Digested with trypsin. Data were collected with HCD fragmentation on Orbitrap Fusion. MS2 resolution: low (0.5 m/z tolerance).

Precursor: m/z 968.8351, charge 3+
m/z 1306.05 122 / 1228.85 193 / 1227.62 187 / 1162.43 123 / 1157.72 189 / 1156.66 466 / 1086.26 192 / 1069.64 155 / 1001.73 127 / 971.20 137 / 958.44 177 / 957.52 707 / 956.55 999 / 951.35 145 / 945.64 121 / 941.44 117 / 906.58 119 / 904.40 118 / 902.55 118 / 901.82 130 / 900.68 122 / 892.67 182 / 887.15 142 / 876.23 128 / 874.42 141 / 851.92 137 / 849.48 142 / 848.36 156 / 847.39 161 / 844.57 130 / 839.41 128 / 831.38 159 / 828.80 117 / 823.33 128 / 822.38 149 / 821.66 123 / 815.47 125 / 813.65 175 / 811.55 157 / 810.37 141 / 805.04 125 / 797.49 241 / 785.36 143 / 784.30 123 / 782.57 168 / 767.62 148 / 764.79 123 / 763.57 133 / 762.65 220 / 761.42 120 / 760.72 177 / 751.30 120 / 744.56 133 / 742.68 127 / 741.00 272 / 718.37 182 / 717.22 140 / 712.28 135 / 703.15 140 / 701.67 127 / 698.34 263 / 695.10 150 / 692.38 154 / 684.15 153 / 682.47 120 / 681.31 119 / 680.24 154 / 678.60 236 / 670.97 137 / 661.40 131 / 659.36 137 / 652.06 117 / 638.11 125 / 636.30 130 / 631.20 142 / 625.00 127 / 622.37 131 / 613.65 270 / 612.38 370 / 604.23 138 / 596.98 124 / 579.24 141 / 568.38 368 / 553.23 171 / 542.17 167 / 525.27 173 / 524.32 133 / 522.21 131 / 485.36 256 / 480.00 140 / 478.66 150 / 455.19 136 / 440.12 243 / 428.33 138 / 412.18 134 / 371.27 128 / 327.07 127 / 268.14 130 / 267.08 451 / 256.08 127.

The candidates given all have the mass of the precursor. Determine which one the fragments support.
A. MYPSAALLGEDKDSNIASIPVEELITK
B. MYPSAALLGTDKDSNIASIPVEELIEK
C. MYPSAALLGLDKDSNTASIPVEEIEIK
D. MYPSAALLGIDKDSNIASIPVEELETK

Option B: MYPSAALLGTDKDSNIASIPVEELIEK. In terms of matched b and y ions, the counts are 5 for A, 19 for B, 15 for C and 7 for D.

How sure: very strong
Assignments:
267.08  a2+
625.00  b12++
631.20  y5+
682.47  b13++
839.41  b16++
847.39  b8+
904.40  b9+
956.55  y8+
957.52  y8+ M+1
1069.64  y9+
1086.26  y20++
1156.66  y10+
1157.72  y10+ M+1
1227.62  y11+